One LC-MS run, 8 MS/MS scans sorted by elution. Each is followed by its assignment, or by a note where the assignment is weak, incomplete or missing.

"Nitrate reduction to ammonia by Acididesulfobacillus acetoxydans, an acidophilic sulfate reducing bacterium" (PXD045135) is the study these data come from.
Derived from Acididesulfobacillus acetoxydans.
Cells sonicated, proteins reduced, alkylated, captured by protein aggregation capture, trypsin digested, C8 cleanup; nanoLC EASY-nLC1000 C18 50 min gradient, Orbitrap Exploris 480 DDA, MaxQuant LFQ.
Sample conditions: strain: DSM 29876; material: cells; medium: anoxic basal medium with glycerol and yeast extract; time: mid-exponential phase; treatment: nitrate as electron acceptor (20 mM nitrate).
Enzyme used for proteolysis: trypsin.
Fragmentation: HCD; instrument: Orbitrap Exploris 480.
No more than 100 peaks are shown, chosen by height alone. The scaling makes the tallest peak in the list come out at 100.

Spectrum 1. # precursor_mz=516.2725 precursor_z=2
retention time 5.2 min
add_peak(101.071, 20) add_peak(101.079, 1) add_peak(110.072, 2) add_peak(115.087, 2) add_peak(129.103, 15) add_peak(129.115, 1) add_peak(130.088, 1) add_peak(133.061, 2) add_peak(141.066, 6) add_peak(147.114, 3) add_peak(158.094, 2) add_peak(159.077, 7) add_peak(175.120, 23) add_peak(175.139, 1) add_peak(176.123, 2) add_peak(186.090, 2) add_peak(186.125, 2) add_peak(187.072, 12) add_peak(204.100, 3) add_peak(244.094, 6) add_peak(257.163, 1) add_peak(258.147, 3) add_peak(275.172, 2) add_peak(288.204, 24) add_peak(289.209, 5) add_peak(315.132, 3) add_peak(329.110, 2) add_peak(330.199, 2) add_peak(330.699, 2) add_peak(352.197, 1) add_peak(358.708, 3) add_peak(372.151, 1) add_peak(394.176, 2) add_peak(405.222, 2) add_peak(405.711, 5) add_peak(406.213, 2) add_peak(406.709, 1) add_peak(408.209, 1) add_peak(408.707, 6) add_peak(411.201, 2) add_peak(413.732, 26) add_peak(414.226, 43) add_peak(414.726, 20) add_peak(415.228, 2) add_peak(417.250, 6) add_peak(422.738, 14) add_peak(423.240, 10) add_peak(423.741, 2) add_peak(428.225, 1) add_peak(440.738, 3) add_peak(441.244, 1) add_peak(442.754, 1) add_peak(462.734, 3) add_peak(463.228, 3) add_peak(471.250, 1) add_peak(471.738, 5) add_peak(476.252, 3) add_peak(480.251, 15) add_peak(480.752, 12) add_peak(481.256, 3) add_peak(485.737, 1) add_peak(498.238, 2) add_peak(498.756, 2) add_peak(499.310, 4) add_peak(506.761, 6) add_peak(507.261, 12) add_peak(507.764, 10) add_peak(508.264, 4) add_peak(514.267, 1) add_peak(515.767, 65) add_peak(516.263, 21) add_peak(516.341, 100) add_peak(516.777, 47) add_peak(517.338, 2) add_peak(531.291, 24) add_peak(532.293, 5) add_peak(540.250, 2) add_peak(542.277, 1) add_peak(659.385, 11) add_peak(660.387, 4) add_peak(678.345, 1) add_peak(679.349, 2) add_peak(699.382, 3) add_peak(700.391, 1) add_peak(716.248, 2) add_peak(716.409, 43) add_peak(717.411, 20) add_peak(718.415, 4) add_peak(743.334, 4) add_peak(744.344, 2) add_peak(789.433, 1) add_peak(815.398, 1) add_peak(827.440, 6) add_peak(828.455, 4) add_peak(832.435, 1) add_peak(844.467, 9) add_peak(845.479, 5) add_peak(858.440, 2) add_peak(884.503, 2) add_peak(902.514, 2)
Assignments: 175.120 [y1 +R]; 288.204 [y2 +I]; 417.250 [y3 +E]; 531.291 [y4 +N]; 659.385 [y5 +K]; 330.199 [y5++]; 716.409 [y6 +G]; 358.708 [y6++]; 844.467 [y7 +Q]; 422.738 [y7++]; 480.251 [y8++ +D]; 187.072 [b2 +AD]; 315.132 [b3 +Q]; 372.151 [b4 +G]; 743.334 [b7 +KNE]; 158.094 [y1-NH3]; 514.267 [y4-NH3]; 699.382 [y6-NH3]; 827.440 [y7-NH3]; 413.732 [y7-H2O++]; 414.226 [y7-NH3++]; 471.250 [y8-H2O++]; 471.738 [y8-NH3++]; 159.077 [a2]; 506.761 [precursor-H2O++]; 507.261 [precursor-NH3++]; 515.767 [precursor++]; 186.090 [int. QG]; 186.125 [int. GK]; 244.094 [int. DQ]; 428.225 [int. QGKN]; 101.071 [Q immonium]; 129.115 [R immonium]; 176.123 [y1 isotope]; 289.209 [y2 isotope]; 330.699 [y5++ isotope]; 414.726 [y7-NH3++ isotope]; 415.228 [y7-NH3++ 2nd isotope]; 423.240 [y7++ isotope]; 423.741 [y7++ 2nd isotope]; 480.752 [y8++ isotope]; 481.256 [y8++ 2nd isotope]; 507.764 [precursor-NH3++ isotope]; 508.264 [precursor-NH3++ 2nd isotope]; 532.293 [y4 isotope]; 660.387 [y5 isotope]; 700.391 [y6-NH3 isotope]; 717.411 [y6 isotope]; 718.415 [y6 2nd isotope]; 744.344 [b7 isotope]
Putative IDs: {"ADQGKNEIR selected as M+1": "confident, 99%"}
Molecular formula: C41H71N15O16; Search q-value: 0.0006; Observed mass: 1030.530 Da (M+1 peak)

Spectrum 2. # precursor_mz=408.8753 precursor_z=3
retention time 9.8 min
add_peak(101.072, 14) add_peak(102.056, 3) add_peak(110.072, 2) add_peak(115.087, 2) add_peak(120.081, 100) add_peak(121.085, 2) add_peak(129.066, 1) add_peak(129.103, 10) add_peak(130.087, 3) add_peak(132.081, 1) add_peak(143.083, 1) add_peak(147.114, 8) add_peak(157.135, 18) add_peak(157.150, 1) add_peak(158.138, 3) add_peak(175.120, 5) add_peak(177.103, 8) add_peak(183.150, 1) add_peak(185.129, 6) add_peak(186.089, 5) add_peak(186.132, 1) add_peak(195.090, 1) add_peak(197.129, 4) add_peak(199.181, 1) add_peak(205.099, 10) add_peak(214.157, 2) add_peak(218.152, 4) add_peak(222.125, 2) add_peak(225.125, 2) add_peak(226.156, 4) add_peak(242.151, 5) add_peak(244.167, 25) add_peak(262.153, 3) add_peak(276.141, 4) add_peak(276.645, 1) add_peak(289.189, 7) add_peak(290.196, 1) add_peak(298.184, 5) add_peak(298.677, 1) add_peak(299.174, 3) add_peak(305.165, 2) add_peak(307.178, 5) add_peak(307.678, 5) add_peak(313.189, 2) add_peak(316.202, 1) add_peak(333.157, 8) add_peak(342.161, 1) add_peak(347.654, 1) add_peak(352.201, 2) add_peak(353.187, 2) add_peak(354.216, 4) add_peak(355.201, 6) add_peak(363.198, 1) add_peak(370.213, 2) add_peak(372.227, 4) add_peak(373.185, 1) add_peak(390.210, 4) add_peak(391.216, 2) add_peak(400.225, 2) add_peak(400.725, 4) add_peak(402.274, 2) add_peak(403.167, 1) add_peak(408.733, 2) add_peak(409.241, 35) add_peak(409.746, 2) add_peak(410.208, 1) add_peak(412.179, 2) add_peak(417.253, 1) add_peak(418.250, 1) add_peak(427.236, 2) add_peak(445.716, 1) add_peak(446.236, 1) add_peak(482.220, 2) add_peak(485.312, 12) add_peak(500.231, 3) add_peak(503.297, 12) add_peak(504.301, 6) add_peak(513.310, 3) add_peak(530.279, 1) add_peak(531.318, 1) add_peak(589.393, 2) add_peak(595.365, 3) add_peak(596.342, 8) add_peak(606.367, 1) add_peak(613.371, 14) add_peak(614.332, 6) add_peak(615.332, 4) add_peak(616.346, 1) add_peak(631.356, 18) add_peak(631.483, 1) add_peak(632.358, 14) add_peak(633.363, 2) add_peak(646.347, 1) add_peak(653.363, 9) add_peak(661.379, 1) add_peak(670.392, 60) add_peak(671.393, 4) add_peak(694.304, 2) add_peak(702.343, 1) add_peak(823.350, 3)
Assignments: 147.114 [y1 +K]; 218.152 [y2 +A]; 289.189 [y3 +A]; 402.274 [y4 +I]; 531.318 [y5 +E]; 363.198 [y7++ +PD(-18.01)]; 205.099 [b2 +FG]; 342.161 [b3 +H]; 500.231 [b5 +GT]; 694.304 [b7 +PD(-18.01)]; 347.654 [b7++]; 823.350 [b8 +E]; 412.179 [b8++]; 129.103 [y1-H2O]; 130.087 [y1-NH3]; 513.310 [y5-H2O]; 530.279 [y11-H2O++]; 482.220 [b5-H2O]; 403.167 [b8-H2O++]; 177.103 [a2]; 102.056 [E immonium]; 110.072 [H immonium]; 120.081 [F immonium]; 121.085 [F immonium isotope]
Putative IDs: {"FGHGTPD(-18.01)EIAAK": "tentative, 45%", "FGHGT(-18.01)PDEIAAK": "doubtful, 10%", "FGHGTPDE(-18.01)IAAK": "doubtful, 5%"}
Localization is not certain.
Observed mass: 1223.604 Da

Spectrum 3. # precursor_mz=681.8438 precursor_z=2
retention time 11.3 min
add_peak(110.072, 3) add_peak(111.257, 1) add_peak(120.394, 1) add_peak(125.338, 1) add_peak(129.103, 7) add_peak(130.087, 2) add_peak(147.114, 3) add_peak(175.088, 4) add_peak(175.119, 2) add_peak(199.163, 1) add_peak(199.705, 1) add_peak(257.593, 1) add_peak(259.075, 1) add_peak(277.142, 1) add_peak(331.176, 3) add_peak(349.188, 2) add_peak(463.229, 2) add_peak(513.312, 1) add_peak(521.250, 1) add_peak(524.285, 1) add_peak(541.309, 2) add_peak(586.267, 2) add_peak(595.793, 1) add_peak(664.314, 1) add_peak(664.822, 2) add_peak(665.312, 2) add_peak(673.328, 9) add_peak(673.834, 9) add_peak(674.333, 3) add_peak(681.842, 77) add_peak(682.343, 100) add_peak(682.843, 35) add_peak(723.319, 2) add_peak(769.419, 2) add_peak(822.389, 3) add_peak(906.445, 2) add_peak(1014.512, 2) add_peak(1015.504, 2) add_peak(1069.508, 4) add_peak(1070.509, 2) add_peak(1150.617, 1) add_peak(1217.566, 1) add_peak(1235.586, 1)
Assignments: 147.114 [y1 +K]; 349.188 [y2 +W(+15.99)]; 463.229 [y3 +N]; 723.319 [y5 +EM]; 822.389 [y6 +V]; 541.309 [b5]; 769.419 [b7 +VE]; 1014.512 [b9 +MN]; 129.103 [y1-H2O]; 130.087 [y1-NH3]; 331.176 [y2-H2O]; 1217.566 [y10-NH3]; 524.285 [b5-NH3]; 673.328 [precursor-NH3++]; 673.834 [precursor-NH3++ isotope]; 674.333 [precursor-NH3++ 2nd isotope]
Putative IDs: {"KGQNIVEMNW(+15.99)K": "fairly confident, 90%"}
Molecular formula: C59H95N17O18S; Error: -2.3 ppm; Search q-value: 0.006; Observed mass: 1361.673 Da

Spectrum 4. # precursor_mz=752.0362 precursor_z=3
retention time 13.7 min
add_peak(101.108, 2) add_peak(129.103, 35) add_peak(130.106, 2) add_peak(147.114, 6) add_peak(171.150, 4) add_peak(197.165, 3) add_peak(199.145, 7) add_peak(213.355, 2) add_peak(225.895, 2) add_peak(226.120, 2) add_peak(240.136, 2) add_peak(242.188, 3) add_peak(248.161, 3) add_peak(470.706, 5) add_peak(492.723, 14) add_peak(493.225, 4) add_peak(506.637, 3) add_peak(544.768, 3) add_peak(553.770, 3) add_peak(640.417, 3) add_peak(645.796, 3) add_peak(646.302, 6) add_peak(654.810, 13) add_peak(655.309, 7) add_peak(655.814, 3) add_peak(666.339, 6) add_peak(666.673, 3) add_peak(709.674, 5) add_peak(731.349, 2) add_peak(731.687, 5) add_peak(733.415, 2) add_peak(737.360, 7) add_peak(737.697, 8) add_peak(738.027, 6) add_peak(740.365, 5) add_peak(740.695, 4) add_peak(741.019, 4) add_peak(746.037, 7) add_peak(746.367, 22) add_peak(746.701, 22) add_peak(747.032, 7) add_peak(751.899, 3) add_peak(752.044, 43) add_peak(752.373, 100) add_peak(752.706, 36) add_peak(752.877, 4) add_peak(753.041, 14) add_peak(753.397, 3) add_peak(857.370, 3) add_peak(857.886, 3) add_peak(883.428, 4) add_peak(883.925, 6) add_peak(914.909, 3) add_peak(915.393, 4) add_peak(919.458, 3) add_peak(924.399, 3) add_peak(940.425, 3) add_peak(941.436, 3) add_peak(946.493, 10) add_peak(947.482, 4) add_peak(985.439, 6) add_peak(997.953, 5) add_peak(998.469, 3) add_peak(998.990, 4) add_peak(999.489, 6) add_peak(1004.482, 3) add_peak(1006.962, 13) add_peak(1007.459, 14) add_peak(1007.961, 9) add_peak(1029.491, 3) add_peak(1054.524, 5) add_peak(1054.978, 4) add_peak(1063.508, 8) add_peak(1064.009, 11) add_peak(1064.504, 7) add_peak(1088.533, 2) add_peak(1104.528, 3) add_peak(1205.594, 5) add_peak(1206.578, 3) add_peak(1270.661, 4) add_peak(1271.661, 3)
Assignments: 147.114 [y1 +K]; 248.161 [y2 +T]; 946.493 [y10]; 914.909 [y18++]; 1006.962 [y20++ +AL]; 1063.508 [y21++ +L]; 242.188 [b2 +KL]; 640.417 [b6]; 654.810 [b12++]; 129.103 [y1-H2O]; 997.953 [y20-H2O++]; 1054.978 [y21-NH3++]; 1088.533 [b10-H2O]; 544.768 [b10-H2O++]; 645.796 [b12-H2O++]; 646.302 [b12-NH3++]; 101.108 [a1]; 746.037 [precursor-H2O+++]; 746.367 [precursor-NH3+++]; 130.106 [y1-H2O isotope]; 655.309 [b12++ isotope]; 655.814 [b12++ 2nd isotope]; 746.701 [precursor-NH3+++ isotope]; 747.032 [precursor-NH3+++ 2nd isotope]; 1007.459 [y20++ isotope]; 1007.961 [y20++ 2nd isotope]; 1064.009 [y21++ isotope]; 1064.504 [y21++ 2nd isotope]
Putative IDs: {"KLALDVADNKSDPGEATTAATK with a calcium ion in place of two protons (+37.947 Da); the site is not settled": "tentative, 40%"}
Observed mass: 2253.087 Da

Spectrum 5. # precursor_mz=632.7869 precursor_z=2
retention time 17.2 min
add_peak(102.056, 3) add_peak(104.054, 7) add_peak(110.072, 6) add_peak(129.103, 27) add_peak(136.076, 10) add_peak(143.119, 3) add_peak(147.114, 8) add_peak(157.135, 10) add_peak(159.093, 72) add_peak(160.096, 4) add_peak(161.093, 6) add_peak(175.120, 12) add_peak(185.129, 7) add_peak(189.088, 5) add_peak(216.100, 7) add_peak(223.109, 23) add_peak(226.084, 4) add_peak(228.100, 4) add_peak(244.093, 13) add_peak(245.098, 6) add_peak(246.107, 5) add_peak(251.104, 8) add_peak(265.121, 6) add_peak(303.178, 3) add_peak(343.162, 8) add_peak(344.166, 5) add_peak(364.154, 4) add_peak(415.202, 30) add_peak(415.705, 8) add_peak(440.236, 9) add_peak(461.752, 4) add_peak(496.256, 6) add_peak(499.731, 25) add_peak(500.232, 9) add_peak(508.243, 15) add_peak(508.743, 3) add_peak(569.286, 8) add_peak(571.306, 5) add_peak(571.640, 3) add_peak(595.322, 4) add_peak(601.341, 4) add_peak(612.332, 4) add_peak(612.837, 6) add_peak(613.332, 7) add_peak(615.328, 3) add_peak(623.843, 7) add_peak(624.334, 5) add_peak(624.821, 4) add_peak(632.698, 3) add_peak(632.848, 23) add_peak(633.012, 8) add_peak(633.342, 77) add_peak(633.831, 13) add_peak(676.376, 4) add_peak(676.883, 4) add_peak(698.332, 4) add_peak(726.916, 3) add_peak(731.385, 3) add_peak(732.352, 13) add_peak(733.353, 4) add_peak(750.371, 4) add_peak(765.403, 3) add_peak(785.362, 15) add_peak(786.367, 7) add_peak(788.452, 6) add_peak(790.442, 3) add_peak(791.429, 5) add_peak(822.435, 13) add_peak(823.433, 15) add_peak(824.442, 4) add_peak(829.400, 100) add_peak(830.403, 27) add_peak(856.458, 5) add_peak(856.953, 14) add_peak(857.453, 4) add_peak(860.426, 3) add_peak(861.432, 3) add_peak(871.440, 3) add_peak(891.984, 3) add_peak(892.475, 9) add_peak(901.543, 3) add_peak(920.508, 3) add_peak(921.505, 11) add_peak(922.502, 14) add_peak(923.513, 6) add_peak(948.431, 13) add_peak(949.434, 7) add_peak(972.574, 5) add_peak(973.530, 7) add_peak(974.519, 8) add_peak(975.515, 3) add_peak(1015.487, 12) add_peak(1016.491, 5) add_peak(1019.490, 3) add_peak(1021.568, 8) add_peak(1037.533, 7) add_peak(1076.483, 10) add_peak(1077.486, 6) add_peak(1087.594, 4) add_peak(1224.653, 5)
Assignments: 175.120 [y1 +R]; 496.256 [y4 +GTY]; 698.332 [y5 +W(+15.99)]; 785.362 [y6 +S]; 948.431 [y7 +Y]; 1076.483 [y9 +GA]; 189.088 [b2 +TS]; 246.107 [b3 +G]; 228.100 [b3-H2O]; 161.093 [a2]; 216.100 [int. SGA]; 136.076 [Y immonium]; 159.093 [W immonium]; 160.096 [W immonium isotope]; 786.367 [y6 isotope]; 949.434 [y7 isotope]; 1077.486 [y9 isotope]
Putative IDs: {"TSGAYSW(+15.99)GTYR": "leaning, 75%"}
Observed mass: 1263.559 Da

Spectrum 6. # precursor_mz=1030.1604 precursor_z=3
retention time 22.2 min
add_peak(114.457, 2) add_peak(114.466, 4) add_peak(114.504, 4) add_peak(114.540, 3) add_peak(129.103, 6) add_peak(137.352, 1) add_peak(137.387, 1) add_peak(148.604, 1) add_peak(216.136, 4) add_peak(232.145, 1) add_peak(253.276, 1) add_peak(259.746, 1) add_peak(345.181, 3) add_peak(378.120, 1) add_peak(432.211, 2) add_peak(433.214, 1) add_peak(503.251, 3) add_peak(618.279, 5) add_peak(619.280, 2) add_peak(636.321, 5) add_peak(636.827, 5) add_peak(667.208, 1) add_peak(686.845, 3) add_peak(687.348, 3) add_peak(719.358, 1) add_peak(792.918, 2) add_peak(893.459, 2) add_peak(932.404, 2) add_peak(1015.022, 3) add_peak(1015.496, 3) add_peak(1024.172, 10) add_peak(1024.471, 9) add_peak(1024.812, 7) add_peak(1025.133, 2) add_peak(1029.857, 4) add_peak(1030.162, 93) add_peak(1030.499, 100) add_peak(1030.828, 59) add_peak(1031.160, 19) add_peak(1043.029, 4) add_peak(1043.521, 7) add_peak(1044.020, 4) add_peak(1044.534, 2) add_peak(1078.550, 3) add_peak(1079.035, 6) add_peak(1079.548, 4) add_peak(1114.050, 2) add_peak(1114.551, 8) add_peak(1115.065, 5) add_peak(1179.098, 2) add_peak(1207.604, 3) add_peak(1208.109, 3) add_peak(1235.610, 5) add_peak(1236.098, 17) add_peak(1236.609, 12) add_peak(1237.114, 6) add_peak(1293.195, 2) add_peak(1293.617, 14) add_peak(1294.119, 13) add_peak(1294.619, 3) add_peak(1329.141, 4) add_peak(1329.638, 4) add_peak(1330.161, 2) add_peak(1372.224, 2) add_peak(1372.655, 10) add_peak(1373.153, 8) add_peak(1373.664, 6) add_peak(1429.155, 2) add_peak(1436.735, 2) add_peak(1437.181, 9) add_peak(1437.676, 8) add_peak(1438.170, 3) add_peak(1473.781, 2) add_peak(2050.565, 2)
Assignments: 232.145 [y2 +GR]; 636.827 [y11++]; 687.348 [y12++ +T]; 893.459 [y16++]; 1015.022 [y19++ +GGE]; 1043.521 [y20++ +G]; 1079.035 [y21++ +A]; 1114.551 [y22++ +A]; 1179.098 [y23++ +E]; 1207.604 [y24++ +G]; 1236.098 [y25++ +G]; 1293.617 [y26++ +D]; 1329.141 [y27++ +A]; 1372.655 [y28++ +S]; 1437.181 [y29++ +E]; 216.136 [b2 +SK]; 345.181 [b3 +E]; 432.211 [b4 +S]; 503.251 [b5 +A]; 618.279 [b6 +D]; 932.404 [b10]; 1429.155 [b29++]; 1024.172 [precursor-H2O+++]; 1024.471 [precursor-NH3+++]; 1030.162 [precursor+++]; 619.280 [b6 isotope]; 1024.812 [precursor-NH3+++ isotope]; 1030.499 [precursor+++ isotope]; 1030.828 [precursor+++ 2nd isotope]; 1031.160 [precursor+++ 3rd isotope]; 1044.020 [y20++ isotope]; 1208.109 [y24++ isotope]; 1236.609 [y25++ isotope]; 1237.114 [y25++ 2nd isotope]; 1294.119 [y26++ isotope]; 1294.619 [y26++ 2nd isotope]; 1329.638 [y27++ isotope]; 1373.153 [y28++ isotope]; 1373.664 [y28++ 2nd isotope]; 1437.676 [y29++ isotope]; 1438.170 [y29++ 2nd isotope]
Putative IDs: {"SKESADGGEAAGGGEAEVLTPEEQ(+0.98)LSRAEGR": "leaning, 65%"}
Observed mass: 3087.459 Da

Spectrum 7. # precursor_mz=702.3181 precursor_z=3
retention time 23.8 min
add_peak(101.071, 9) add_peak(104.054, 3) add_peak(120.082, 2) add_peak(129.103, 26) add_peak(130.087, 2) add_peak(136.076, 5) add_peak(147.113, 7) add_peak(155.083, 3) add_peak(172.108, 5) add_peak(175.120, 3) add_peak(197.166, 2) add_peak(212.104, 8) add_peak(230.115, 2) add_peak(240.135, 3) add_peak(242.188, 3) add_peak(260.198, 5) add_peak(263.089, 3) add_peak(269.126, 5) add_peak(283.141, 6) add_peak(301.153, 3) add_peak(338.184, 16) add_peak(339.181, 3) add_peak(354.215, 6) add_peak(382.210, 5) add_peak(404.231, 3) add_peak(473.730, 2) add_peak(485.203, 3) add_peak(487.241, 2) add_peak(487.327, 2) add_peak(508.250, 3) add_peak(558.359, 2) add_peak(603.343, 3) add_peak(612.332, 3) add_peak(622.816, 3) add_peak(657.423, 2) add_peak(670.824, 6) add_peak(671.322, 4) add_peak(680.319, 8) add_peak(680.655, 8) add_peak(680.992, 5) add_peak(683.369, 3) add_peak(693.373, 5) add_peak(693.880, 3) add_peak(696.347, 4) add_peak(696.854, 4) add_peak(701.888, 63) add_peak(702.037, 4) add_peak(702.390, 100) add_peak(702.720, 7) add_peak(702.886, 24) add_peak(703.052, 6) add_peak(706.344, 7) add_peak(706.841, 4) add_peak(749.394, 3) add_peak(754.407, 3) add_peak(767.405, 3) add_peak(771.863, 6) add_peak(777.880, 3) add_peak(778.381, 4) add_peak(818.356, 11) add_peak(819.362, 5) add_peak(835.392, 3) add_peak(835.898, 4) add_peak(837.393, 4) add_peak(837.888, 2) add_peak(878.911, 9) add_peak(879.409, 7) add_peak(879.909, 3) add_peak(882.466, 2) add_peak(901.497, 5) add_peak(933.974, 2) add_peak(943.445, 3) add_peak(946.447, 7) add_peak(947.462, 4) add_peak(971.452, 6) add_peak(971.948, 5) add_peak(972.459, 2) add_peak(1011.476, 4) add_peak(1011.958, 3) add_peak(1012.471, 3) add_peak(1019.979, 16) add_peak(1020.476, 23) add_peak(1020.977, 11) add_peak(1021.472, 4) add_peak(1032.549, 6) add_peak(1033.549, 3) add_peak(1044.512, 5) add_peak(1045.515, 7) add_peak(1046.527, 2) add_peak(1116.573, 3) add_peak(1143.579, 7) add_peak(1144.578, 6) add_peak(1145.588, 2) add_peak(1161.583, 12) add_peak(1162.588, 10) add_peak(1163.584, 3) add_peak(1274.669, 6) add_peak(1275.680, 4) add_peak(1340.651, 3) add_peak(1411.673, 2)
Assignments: 147.113 [y1 +K]; 404.231 [y3 +WA]; 612.332 [y5 +AH]; 683.369 [y6 +A]; 754.407 [y7 +A]; 882.466 [y8 +Q]; 1340.651 [y13]; 670.824 [y13++]; 1411.673 [y14 +A]; 706.344 [y14++]; 771.863 [y15++ +M]; 837.393 [y16++ +M]; 230.115 [b3 +GTA]; 301.153 [b4 +A]; 129.103 [y1-H2O]; 130.087 [y1-NH3]; 212.104 [b3-H2O]; 283.141 [b4-H2O]; 101.071 [Q immonium]; 104.054 [M immonium]; 671.322 [y13++ isotope]; 706.841 [y14++ isotope]; 837.888 [y16++ isotope]
Putative IDs: {"GTAAMMMAN(+0.98)GSAQQAAAHWAK": "confident, 98%"}
Molecular formula: C87H137N27O28S3; Error: +1.7 ppm; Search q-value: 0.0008; Observed mass: 2103.932 Da

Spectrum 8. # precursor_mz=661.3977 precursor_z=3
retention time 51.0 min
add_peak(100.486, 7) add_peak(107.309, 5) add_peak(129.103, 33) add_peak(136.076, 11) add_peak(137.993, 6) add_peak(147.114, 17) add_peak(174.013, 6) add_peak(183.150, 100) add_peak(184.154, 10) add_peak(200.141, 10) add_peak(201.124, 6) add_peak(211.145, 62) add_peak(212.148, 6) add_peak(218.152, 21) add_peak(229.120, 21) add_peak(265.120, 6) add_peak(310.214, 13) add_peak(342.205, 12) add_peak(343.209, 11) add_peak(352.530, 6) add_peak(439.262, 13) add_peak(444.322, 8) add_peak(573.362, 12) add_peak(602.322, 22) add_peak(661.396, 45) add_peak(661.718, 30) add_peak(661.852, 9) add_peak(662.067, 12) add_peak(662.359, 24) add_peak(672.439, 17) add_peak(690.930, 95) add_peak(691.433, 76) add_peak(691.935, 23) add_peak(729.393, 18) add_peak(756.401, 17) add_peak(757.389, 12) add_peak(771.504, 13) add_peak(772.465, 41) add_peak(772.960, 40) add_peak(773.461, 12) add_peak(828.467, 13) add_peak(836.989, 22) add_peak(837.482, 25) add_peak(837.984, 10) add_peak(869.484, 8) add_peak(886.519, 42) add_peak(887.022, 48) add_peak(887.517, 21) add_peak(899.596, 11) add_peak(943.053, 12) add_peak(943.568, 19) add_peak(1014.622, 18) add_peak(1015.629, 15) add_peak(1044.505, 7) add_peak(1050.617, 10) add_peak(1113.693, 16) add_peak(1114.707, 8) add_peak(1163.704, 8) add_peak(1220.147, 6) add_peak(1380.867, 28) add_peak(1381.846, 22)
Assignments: 147.114 [y1 +K]; 218.152 [y2 +A]; 444.322 [y4 +LL]; 573.362 [y5 +E]; 672.439 [y6 +V]; 771.504 [y7 +V]; 899.596 [y8 +K]; 1014.622 [y9 +D]; 1113.693 [y10 +V]; 1380.867 [y13 +PGI]; 690.930 [y13++]; 772.465 [y14++ +Y]; 836.989 [y15++ +E]; 886.519 [y16++ +V]; 943.053 [y17++ +L]; 211.145 [b2 +PL]; 310.214 [b3 +V]; 439.262 [b4 +E]; 602.322 [b5 +Y]; 756.401 [b7 +PG]; 869.484 [b8 +I]; 129.103 [y1-H2O]; 200.141 [y2-H2O]; 201.124 [y2-NH3]; 828.467 [y15-NH3++]; 183.150 [a2]; 661.396 [precursor+++]; 229.120 [int. VE]; 342.205 [int. LVE]; 136.076 [Y immonium]; 184.154 [a2 isotope]; 212.148 [b2 isotope]; 691.433 [y13++ isotope]; 691.935 [y13++ 2nd isotope]; 772.960 [y14++ isotope]; 773.461 [y14++ 2nd isotope]; 887.022 [y16++ isotope]; 887.517 [y16++ 2nd isotope]; 1015.629 [y9 isotope]
Putative IDs: {"PLVEYPGIVDKVVELLAK": "confident, 99%"}
Molecular formula: C94H156N20O26; Error: +10.7 ppm; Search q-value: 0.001; Observed mass: 1981.171 Da; Specificity: one end was not made by the enzyme